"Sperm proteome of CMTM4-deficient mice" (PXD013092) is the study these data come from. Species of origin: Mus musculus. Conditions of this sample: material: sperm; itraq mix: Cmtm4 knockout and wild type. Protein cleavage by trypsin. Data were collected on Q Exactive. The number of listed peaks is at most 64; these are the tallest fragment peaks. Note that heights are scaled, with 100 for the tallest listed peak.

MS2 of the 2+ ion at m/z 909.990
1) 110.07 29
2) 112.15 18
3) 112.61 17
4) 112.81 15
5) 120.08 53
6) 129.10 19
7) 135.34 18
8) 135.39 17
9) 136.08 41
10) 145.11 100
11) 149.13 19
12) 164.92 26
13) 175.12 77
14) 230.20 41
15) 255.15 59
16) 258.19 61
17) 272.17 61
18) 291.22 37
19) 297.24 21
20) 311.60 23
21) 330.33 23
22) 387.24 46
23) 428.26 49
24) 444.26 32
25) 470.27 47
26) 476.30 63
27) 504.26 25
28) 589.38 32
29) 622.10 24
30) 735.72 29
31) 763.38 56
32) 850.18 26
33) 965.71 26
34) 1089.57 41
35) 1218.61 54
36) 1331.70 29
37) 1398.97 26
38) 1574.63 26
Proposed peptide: (itraq4)-LETLETVFQGEGVPR
Estimated probability: 99%
Could also be: none
Molecular formula: C78[13C]3H131N20[15N]O26
Share of listed intensity explained: 51%
Cleavages seen: 8 of 14
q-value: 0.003
Protein's organism: Mus musculus
Matched peaks:
120.08: immonium F
145.11: whole tag
175.12: y1
230.20: a1
255.15: y2-NH3
258.19: b1
272.17: y2
387.24: b2
428.26: y4
470.27: b3-H2O
1089.57: y10
1218.61: y11
1331.70: y12